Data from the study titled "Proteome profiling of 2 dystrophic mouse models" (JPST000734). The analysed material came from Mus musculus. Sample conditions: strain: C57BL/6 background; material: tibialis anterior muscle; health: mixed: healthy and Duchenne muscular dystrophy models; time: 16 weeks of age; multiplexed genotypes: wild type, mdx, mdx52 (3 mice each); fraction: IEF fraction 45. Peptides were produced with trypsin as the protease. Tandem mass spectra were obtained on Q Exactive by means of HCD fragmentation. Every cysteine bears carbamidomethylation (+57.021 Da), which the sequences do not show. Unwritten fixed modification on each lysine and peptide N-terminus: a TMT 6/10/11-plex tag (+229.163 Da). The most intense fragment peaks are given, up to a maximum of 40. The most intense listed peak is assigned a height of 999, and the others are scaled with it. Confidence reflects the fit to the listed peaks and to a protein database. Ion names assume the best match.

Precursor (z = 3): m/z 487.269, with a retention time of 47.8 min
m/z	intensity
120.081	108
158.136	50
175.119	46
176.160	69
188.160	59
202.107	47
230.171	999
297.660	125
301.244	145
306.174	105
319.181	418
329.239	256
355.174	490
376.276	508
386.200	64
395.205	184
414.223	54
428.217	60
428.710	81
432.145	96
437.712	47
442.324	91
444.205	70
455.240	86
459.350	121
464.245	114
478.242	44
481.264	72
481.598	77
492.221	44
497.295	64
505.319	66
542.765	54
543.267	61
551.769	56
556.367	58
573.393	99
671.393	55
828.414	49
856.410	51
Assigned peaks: nothing assigned
Potential peptides: no peptide assigned